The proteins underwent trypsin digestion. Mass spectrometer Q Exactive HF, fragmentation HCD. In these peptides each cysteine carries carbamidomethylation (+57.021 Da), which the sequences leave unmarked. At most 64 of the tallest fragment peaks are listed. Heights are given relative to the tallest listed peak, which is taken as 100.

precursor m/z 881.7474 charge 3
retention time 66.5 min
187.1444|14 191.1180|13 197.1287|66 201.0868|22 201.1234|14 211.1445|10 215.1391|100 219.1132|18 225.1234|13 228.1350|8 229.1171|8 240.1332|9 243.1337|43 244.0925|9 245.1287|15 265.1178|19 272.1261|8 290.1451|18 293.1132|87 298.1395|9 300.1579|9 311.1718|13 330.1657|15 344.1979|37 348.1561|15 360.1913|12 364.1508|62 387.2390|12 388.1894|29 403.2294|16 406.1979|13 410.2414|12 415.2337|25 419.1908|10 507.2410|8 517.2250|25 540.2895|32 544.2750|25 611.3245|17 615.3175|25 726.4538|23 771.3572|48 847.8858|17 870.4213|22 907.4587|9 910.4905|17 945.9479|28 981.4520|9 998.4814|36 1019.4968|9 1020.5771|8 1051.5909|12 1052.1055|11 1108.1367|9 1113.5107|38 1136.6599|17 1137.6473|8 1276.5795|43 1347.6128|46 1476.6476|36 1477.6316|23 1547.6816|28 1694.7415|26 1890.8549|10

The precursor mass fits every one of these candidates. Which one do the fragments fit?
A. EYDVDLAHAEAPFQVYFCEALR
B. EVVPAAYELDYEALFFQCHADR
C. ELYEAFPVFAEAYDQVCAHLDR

Option C. Counting the matched b and y ions gives 1 for A, 2 for B and 18 for C.

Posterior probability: 99%
Labelled peaks:
- 215.1391: a2
- 293.1132: int. YE
- 197.1287: int. PV
- 364.1508: int. YEA
- 771.3572: y6
- 1347.6128: y11
- 243.1337: b2
- 1276.5795: y10
- 1113.5107: y9
- 344.1979: int. FPV
- 1476.6476: y12
- 998.4814: y8
- 540.2895: y4
- 388.1894: b3-H2O
- 945.9479: y16++
- 1547.6816: y13
- 1694.7415: y14
- 517.2250: b4-H2O
- 415.2337: int. AFPV
- 615.3175: int. PVFAEA
- 544.2750: int. PVFAE
- 870.4213: y7
- 201.0868: int. EA
- 265.1178: int. YE-CO
- 290.1451: y2
- 219.1132: int. AF
- 847.8858: y14++
- 611.3245: y5
- 403.2294: y3
- 348.1561: int. EAF
- 245.1287: int. FP
- 201.1234: int. LD-CO
- 191.1180: int. AF-CO
- 406.1979: b3
- 225.1234: b2-H2O
- 419.1908: int. FAEA
- 1890.8549: y16
- 981.4520: y8-NH3
- 244.0925: int. DQ
- 229.1171: int. LD
- 272.1261: int. AEA
- 228.1350: int. QV